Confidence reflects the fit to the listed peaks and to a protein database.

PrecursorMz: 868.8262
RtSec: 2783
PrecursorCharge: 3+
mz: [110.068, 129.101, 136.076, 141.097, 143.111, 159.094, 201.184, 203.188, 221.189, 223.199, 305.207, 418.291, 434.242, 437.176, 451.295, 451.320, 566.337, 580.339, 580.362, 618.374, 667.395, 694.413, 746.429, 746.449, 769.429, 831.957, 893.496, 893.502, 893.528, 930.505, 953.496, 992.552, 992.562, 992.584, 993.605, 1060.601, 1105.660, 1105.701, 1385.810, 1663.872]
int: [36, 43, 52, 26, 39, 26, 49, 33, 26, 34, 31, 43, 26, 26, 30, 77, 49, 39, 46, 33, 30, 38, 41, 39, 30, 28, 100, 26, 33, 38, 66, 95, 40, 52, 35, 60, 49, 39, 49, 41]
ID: (itraq8)-LAEQFVLLNLVYETTDK(itraq8)
Match probability: 0.99
Also possible: none
Mods: an iTRAQ 8-plex tag on the N-terminus and an iTRAQ 8-plex tag on K17
Precursor mass error: -4.0 ppm
From protein: Anterior gradient 2, protein disulphide isomerase family member (AGR2, A0ABI7W0Z2)
Taxon: Felis catus
Peak annotations: 451.32 is y1 | 566.34 is y2 | 667.40 is y3 | 418.29 is b1 | 618.37 is b3 | 746.43 is b4 | 893.50 is b5 | 992.56 is b6 | 1105.66 is b7 | 136.08 is Imm-Y

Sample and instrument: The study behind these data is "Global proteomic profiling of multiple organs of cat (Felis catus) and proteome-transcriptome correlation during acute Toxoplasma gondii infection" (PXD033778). Sample source (organism): Felis catus. Sample details: time: 7 days post-infection. Protease used: trypsin. Tandem mass spectra were obtained on TripleTOF 5600.